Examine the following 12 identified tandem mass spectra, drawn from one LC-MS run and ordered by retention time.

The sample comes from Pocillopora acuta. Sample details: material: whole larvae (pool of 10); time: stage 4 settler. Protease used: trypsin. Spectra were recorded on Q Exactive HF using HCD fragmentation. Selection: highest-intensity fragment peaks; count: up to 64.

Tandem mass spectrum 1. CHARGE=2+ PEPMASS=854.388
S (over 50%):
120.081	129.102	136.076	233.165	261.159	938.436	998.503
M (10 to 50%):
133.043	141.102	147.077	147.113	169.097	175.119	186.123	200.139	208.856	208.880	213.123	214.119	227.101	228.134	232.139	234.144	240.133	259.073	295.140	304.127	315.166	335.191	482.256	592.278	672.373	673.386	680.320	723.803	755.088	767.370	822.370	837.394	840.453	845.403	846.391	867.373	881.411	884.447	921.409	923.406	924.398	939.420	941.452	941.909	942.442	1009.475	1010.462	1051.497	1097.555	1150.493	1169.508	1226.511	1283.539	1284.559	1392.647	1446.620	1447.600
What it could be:
1. FIYGGC[Carbamidomethyl]AGNGNNFTSK picked at isotope +1 (99%)
Modifications: carbamidomethylation on C6 | Elemental formula: C74H107N21O24S | Precursor neutral mass: 1706.761 Da (M+1 peak) | Stretches of unproven order: F1-I2, G10-N12
Peak labels: 147.113 = y1; 234.144 = y2; 335.191 = y3; 482.256 = y4; 767.370 = y7; 881.411 = y8; 938.436 = y9; 1009.475 = y10; 1169.508 = y11; 1226.511 = y12; 1283.539 = y13; 1446.620 = y14; 723.803 = y14 2+; 261.159 = b2; 129.102 = y1-H2O; 921.409 = y9-NH3; 233.165 = a2; 120.081 = imm F; 133.043 = imm C(cam); 136.076 = imm Y

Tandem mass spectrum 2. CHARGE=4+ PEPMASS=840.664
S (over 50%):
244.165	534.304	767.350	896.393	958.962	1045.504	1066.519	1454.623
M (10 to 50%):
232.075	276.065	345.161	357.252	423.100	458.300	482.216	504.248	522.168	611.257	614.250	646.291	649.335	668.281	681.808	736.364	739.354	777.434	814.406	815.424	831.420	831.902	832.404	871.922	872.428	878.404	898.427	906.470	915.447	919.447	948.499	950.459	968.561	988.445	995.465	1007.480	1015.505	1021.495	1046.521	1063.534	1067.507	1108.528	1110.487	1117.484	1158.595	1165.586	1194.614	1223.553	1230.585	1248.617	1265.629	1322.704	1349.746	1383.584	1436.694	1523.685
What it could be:
1. SGVM[Oxidation]LPANSDEIVLSSNC[Carbamidomethyl]ENSAVTVNKEHLK picked at isotope +1 (90%)
Modifications: oxidation on M4 and carbamidomethylation on C18 | Elemental formula: C139H232N40O52S2 | Precursor neutral mass: 3358.627 Da (M+1 peak) | Stretches of unproven order: S1-L5, P6-D10, N17-V23, T24-K31
Peak labels: 968.561 = y8; 871.922 = y15 2+; 915.447 = y16 2+; 958.962 = y17 2+; 1015.505 = y18 2+; 504.248 = b5; 988.445 = b10; 1117.484 = b11; 1230.585 = b12; 1322.704 = y12-NH3; 950.459 = y17-NH3 2+; 872.428 = y15 2+ M+1

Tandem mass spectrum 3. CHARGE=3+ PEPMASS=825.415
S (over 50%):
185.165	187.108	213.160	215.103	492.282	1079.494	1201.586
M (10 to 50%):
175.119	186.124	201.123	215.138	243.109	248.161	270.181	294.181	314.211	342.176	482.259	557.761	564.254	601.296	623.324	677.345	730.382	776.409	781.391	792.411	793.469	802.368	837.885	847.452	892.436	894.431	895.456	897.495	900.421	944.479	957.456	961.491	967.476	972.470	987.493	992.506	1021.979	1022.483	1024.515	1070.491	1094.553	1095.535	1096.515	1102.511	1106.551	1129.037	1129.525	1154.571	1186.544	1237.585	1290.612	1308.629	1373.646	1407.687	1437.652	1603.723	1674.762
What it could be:
1. LVTSQGVIATEGDPHGDEALSFTK picked at isotope +2 (90%)
Modifications: none | Elemental formula: C107H170N28O39 | Precursor neutral mass: 2473.223 Da (M+2 peak) | Stretches of unproven order: L1-V2, S4-Q5, G6-V7, T10-E11, G12-D13, P14-H15, G16-L20, S21-F22, T23-K24
Peak labels: 248.161 = y2; 482.259 = y4; 967.476 = y9; 1201.586 = y11; 601.296 = y11 2+; 1373.646 = y13; 1603.723 = y15; 802.368 = y15 2+; 1674.762 = y16; 837.885 = y16 2+; 894.431 = y17 2+; 972.470 = y19 2+; 213.160 = b2; 314.211 = b3; 892.436 = y8-H2O; 185.165 = a2; 270.181 = internal GVI

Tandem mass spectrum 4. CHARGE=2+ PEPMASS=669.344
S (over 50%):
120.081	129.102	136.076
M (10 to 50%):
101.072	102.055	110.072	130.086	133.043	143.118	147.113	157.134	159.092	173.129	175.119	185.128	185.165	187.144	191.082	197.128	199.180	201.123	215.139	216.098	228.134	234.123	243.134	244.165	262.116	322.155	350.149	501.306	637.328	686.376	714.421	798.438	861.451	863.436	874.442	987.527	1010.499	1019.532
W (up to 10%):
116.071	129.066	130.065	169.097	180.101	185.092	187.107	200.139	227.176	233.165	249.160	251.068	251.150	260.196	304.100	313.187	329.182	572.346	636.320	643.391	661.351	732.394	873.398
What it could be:
1. YWLC[Carbamidomethyl]AAAGPSIK picked at isotope +1 (99%)
Modifications: carbamidomethylation on C4 | Elemental formula: C62H93N15O16S | Precursor neutral mass: 1336.673 Da (M+1 peak) | Stretches of unproven order: Y1-W2, G8-S10
Peak labels: 147.113 = y1; 260.196 = y2; 501.306 = y5; 572.346 = y6; 714.421 = y8; 874.442 = y9; 987.527 = y10; 350.149 = b2; 129.102 = y1-H2O; 130.086 = y1-NH3; 313.187 = y7-H2O 2+; 322.155 = a2; 133.043 = imm C(cam); 136.076 = imm Y; 159.092 = imm W

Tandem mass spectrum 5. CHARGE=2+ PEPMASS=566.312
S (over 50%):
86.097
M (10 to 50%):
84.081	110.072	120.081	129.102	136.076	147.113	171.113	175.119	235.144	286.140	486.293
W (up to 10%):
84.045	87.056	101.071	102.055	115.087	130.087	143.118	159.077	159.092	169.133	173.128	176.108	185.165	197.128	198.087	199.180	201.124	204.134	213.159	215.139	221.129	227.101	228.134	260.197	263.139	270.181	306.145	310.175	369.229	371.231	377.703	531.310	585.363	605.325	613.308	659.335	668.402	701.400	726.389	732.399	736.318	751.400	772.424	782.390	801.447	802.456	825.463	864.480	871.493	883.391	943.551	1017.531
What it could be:
1. LGDIM[Oxidation]VPELK picked at isotope +1 (99%)
Modifications: oxidation on M5 | Elemental formula: C50H87N11O16S | Precursor neutral mass: 1130.609 Da (M+1 peak) | Stretches of unproven order: P7-E8
Peak labels: 147.113 = y1; 260.197 = y2; 486.293 = y4; 585.363 = y5; 732.399 = y6; 1017.531 = y9; 171.113 = b2; 286.140 = b3; 129.102 = y1-H2O; 130.087 = y1-NH3; 371.231 = y3-H2O; 668.402 = y6-CH4SO; 143.118 = a2; 84.045 = imm E-H2O; 84.081 = imm K-NH3; 86.097 = imm L/I; 102.055 = imm E

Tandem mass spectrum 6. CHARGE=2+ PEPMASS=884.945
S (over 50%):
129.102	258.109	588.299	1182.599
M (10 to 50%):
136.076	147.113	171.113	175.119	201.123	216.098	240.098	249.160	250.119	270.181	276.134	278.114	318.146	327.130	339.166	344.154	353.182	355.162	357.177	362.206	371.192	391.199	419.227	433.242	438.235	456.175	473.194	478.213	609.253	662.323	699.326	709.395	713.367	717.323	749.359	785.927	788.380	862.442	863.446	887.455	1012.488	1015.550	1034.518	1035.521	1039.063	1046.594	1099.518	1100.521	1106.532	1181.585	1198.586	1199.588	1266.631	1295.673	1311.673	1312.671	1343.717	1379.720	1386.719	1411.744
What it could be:
1. TNQEIFFVAEPEQSK picked at isotope +2 (90%)
Modifications: none | Elemental formula: C79H119N19O27 | Precursor neutral mass: 1767.875 Da (M+2 peak) | Stretches of unproven order: T1-N2, A9-E10, P11-E12, Q13-S14
Peak labels: 147.113 = y1; 362.206 = y3; 588.299 = y5; 788.380 = y7; 887.455 = y8; 1034.518 = y9; 1181.585 = y10; 216.098 = b2; 344.154 = b3; 473.194 = b4; 129.102 = y1-H2O; 699.326 = y6-H2O; 327.130 = b3-NH3; 456.175 = b4-NH3; 353.182 = internal QEI-H2O; 355.162 = internal PEQ; 371.192 = internal QEI; 1035.521 = y9 M+1

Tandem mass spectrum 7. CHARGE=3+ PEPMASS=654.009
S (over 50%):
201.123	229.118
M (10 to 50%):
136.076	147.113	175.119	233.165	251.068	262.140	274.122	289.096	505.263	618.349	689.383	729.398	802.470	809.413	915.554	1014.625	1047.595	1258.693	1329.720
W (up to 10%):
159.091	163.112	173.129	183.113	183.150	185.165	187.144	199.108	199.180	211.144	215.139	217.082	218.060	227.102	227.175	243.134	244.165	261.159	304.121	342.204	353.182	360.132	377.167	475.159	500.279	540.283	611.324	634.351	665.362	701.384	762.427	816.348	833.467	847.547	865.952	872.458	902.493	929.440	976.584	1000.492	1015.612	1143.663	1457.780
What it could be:
1. DILC[Carbamidomethyl]GAADEVLIALKDDK picked at isotope +1 (99%)
Modifications: carbamidomethylation on C4 | Elemental formula: C84H143N21O30S | Precursor neutral mass: 1959.005 Da (M+1 peak) | Stretches of unproven order: D1-I2, G5-A6
Peak labels: 147.113 = y1; 262.140 = y2; 377.167 = y3; 505.263 = y4; 618.349 = y5; 689.383 = y6; 802.470 = y7; 915.554 = y8; 1014.625 = y9; 1143.663 = y10; 1258.693 = y11; 1329.720 = y12; 665.362 = y12 2+; 1457.780 = y14; 729.398 = y14 2+; 809.413 = y15 2+; 865.952 = y16 2+; 229.118 = b2; 342.204 = b3; 816.348 = b8; 201.123 = a2; 199.180 = internal IL-CO; 218.060 = internal C[Carbamidomethyl]G; 227.175 = internal IL; 274.122 = internal LC[Carbamidomethyl]; 289.096 = internal C[Carbamidomethyl]GA; 360.132 = internal C[Carbamidomethyl]GAA

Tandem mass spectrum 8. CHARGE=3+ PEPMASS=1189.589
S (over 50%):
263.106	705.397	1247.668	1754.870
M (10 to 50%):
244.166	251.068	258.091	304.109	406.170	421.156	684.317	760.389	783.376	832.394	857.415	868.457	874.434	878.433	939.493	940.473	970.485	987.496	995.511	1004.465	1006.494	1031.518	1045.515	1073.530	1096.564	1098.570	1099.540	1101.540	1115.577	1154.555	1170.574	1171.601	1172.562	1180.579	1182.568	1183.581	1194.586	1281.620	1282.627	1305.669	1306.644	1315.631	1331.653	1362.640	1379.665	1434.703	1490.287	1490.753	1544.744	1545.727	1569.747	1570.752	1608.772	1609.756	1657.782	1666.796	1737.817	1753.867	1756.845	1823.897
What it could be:
1. NQYLQLNLGAPTTIGMIETQGQYYYPNFVTK picked at isotope +1 (85%)
Modifications: none | Elemental formula: C163H245N39O49S | Precursor neutral mass: 3565.745 Da (M+1 peak) | Stretches of unproven order: N1-Y3, L4-L6, L8-A10, P11-I17, T19-Q20, G21-Q22, P26-K31
Peak labels: 705.397 = y6; 868.457 = y7; 1031.518 = y8; 1194.586 = y9; 1379.665 = y11; 1608.772 = y13; 1737.817 = y14; 406.170 = b3; 760.389 = b6; 874.434 = b7; 1115.577 = b10; 1362.640 = y11-NH3; 1281.620 = y23-NH3 2+; 857.415 = b7-NH3; 970.485 = b8-NH3; 1098.570 = b10-NH3; 1183.581 = precursor-NH3 3+

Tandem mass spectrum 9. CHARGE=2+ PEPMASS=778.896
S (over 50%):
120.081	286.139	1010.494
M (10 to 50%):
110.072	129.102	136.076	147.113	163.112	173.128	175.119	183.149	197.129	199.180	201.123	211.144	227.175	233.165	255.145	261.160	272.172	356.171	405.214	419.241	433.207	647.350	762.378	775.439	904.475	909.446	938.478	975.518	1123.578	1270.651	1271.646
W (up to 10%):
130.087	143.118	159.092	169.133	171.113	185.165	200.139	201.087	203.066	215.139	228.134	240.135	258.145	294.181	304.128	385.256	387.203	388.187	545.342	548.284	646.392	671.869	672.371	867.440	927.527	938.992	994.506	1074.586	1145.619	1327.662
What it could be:
1. GDLFITFDVEFPR picked at isotope +1 (99%)
Modifications: none | Elemental formula: C74H106N16O21 | Precursor neutral mass: 1555.777 Da (M+1 peak) | Stretches of unproven order: G1-L3, T6-F7, D8-V9
Peak labels: 175.119 = y1; 272.172 = y2; 419.241 = y3; 548.284 = y4; 762.378 = y6; 1010.494 = y8; 1123.578 = y9; 1270.651 = y10; 286.139 = b3; 433.207 = b4; 255.145 = y2-NH3; 258.145 = a3; 405.214 = a4; 197.129 = internal IT-H2O; 215.139 = internal IT; 233.165 = internal LF-CO; 261.160 = internal LF; 120.081 = imm F; 1271.646 = y10 M+1

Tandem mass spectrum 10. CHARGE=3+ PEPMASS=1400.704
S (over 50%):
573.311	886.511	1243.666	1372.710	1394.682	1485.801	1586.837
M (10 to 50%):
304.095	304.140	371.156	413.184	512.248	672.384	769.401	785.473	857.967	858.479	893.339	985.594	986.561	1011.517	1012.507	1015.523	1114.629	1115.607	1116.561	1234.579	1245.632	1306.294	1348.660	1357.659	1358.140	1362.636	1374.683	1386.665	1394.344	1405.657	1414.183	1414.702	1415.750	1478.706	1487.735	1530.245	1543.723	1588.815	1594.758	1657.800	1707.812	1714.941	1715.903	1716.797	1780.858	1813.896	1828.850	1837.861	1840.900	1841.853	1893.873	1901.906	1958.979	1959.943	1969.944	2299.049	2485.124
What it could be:
1. IAVLENELEETENRAEEAEESVKTLEEEVTLVGNNLR picked at isotope +1 (99%)
Modifications: none | Elemental formula: C176H292N48O70 | Precursor neutral mass: 4199.090 Da (M+1 peak) | Stretches of unproven order: I1-L4, E5-E7, L8-E9, T11-E16, A18-E19, S21-V22, G33-R37
Peak labels: 573.311 = y5; 672.384 = y6; 785.473 = y7; 886.511 = y8; 985.594 = y9; 1114.629 = y10; 1243.666 = y11; 1372.710 = y12; 1485.801 = y13; 1586.837 = y14; 1714.941 = y15; 857.967 = y15 2+; 1015.523 = y18 2+; 1530.245 = y27 2+; 1594.758 = y28 2+; 1901.906 = y33 2+; 769.401 = b7; 1011.517 = b9; 1840.900 = b16; 1969.944 = b17; 2299.049 = b20; 2485.124 = b22; 1357.659 = b24 2+; 1414.183 = b25 2+; 1478.706 = b26 2+; 1707.812 = b30 2+; 1813.896 = b32 2+; 1828.850 = y32-NH3 2+; 1234.579 = b22-NH3 2+; 1348.660 = b24-H2O 2+; 1405.657 = b25-NH3 2+; 1394.344 = precursor-H2O 3+; 1394.682 = precursor-NH3 3+

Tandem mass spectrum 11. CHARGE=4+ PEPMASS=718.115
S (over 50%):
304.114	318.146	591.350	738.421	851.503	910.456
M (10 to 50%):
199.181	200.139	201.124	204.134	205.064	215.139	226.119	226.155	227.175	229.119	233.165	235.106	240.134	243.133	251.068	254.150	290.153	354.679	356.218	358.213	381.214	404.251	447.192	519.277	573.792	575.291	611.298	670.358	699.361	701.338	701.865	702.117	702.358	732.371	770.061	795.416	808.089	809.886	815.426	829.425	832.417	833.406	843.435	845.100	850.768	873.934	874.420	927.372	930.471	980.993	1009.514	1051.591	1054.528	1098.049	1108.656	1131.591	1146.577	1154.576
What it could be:
1. M[Oxidation]GIEILSFTIKDIEDHVDYLDSLGK picked at isotope +2 (99%)
Modifications: oxidation on M1 | Elemental formula: C128H203N29O43S | Precursor neutral mass: 2868.431 Da (M+2 peak) | Stretches of unproven order: M1-G2, D12-D15, Y19-L20, S22-L23, G24-K25
Peak labels: 204.134 = y2; 404.251 = y4; 519.277 = y5; 795.416 = y7; 910.456 = y8; 1009.514 = y9; 1146.577 = y10; 573.792 = y10 2+; 809.886 = y14 2+; 873.934 = y15 2+; 930.471 = y16 2+; 980.993 = y17 2+; 1054.528 = y18 2+; 1098.049 = y19 2+; 732.371 = y19 3+; 1154.576 = y20 2+; 770.061 = y20 3+; 850.768 = y22 3+; 205.064 = b2; 318.146 = b3; 447.192 = b4; 254.150 = b3-CH4SO; 290.153 = a3; 356.218 = internal IEI

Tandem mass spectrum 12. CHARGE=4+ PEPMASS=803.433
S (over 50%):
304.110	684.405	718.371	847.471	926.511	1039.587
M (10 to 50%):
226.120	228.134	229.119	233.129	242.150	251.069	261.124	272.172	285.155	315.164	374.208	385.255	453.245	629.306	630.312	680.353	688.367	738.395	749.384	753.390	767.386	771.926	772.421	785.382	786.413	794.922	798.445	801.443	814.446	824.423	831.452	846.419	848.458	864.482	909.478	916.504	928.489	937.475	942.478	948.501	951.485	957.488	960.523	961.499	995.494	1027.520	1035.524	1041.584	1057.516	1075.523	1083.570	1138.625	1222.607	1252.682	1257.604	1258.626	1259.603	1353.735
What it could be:
1. GQVLSVSVEEDNIIPYITNVLQNPDLALR picked at isotope +1 (85%)
Modifications: none | Elemental formula: C142H233N37O47 | Precursor neutral mass: 3209.703 Da (M+1 peak) | Stretches of unproven order: G1-V3, L4-N12, I13-I17, N19-V20, P24-R29
Peak labels: 684.405 = y6; 798.445 = y7; 926.511 = y8; 1039.587 = y9; 1252.682 = y11; 1353.735 = y12; 285.155 = b3; 1257.604 = b12; 909.478 = y8-NH3; 315.164 = internal TNV; 374.208 = internal IPY; 453.245 = internal LQNP; 688.367 = internal PYITNV